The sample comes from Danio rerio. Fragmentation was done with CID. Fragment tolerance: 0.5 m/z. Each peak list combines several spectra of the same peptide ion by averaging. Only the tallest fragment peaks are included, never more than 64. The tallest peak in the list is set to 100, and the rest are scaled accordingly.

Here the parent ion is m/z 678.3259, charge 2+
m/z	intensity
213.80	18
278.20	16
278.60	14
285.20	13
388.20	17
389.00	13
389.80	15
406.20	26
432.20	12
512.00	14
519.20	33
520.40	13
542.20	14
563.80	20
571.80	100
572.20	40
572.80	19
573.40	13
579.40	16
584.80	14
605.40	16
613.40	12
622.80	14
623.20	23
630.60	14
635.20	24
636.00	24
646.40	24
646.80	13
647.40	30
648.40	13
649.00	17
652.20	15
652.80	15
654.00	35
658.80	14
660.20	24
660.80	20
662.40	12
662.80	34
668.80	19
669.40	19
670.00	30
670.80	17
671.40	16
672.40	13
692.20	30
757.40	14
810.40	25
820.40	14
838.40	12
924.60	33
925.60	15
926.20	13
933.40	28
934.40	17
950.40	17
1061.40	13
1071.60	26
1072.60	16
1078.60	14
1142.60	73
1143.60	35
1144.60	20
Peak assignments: 278.20: y2; 406.20: y3; 519.20: y4; 647.40: y5; 810.40: y6; 924.60: y7; 1071.60: y8; 1142.60: y9; 571.80: y9^2; 285.20: b3; 432.20: b4; 950.40: b8; 1078.60: b9; 388.20: y3-H2O; 820.40: b7-NH3; 933.40: b8-NH3; 669.40: p-H2O^2; 648.40: y5+i; 925.60: y7+i; 934.40: b8-NH3+i; 1072.60: y8+i; 1143.60: y9+i
ID: NVAM[Oxidation]NYQIQMK
Certainty: 99%
Theoretical neutral mass: 1354.6373 Da
Residues whose order the peaks leave open: N1-V2, M10-K11